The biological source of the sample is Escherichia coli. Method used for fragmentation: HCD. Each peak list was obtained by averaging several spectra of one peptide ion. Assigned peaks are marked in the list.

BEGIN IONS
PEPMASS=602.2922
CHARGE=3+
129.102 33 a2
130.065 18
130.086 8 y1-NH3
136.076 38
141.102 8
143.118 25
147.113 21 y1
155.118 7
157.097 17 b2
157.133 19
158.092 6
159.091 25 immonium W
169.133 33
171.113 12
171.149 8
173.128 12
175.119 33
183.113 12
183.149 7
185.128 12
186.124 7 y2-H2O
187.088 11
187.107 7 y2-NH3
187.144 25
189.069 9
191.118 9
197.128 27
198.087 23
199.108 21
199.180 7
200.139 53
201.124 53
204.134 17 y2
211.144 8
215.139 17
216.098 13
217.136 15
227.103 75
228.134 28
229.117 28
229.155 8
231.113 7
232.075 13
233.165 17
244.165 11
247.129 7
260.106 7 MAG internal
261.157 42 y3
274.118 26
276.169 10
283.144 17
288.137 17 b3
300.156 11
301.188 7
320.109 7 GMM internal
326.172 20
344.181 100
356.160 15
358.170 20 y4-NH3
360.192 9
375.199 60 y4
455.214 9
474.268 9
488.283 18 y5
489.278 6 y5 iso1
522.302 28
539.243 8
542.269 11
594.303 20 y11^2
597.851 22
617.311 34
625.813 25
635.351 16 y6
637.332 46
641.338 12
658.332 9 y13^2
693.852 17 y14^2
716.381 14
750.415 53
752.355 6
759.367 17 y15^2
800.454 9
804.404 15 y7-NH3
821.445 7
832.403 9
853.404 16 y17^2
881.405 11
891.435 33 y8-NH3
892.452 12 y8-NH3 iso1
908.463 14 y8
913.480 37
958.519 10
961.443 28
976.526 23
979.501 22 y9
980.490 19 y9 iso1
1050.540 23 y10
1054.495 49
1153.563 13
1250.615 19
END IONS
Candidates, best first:
#1 VGMMAGAHAASWFINGGK [high, 99%]
Modifications: none
Formula: C80H121N23O21S2
Share of listed intensity explained: 27%
Backbone bonds with an ion: 15 of 17
Source protein: Uncharacterized electron transport protein YkgF (ykgF, P77536)
Protein positions: 418-435
Order not fixed by the main ion series: G6-A7, S11-W12